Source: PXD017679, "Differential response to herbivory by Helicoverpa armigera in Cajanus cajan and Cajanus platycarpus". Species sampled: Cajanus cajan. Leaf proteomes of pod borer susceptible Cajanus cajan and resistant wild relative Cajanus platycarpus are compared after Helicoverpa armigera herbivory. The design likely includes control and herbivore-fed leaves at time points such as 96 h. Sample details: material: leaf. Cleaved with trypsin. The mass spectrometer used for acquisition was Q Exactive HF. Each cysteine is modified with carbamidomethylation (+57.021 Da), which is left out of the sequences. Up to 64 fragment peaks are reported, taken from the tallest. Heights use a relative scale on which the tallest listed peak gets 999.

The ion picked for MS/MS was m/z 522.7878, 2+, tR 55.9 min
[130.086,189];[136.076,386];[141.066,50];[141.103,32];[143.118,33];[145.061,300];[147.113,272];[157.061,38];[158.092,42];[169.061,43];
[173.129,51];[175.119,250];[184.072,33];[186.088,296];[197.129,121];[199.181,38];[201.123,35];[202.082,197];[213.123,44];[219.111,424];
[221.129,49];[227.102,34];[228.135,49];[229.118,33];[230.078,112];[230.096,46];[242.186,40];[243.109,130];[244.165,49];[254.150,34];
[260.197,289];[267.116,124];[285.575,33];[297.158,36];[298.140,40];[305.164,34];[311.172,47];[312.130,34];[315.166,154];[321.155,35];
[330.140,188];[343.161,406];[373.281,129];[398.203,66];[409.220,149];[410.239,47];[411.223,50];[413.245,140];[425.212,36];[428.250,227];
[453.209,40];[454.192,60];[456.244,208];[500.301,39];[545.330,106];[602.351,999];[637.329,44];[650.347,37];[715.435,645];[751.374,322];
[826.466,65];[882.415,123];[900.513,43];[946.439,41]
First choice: SGGQLGGDLLK
Estimated confidence: 0.99
Modified residues: none
Mass error: -0.1 ppm
Matched intensity: 57%
Bond coverage: 8 of 10
Measured neutral mass: 1043.561 Da
What each peak is: y(1) at 147.113; y(2) at 260.197; y(3) at 373.281; y(5) at 545.330; y(6) at 602.351; y(7) at 715.435; y(9) at 900.513; b(2) at 145.061; b(3) at 202.082; b(4) at 330.140; y(1)-NH3 at 130.086; y(2)-H2O at 242.186; y(8)-NH3 at 826.466; y(8)-H2O++ at 413.245; b(3)-H2O at 184.072; b(4)-H2O at 312.130; b(5)-H2O at 425.212; internal-GQ-CO at 158.092; internal-GQ at 186.088; internal-DL-CO at 201.123; internal-LGG at 228.135; internal-DL at 229.118; internal-GGD at 230.078; internal-GGQ at 243.109; internal-LGGD at 343.161
Another precursor seems to contribute: YMNLDAYR (2+), giving y(1) at 175.119; y(3) at 409.220; y(5) at 637.329; y(6) at 751.374; y(7) at 882.415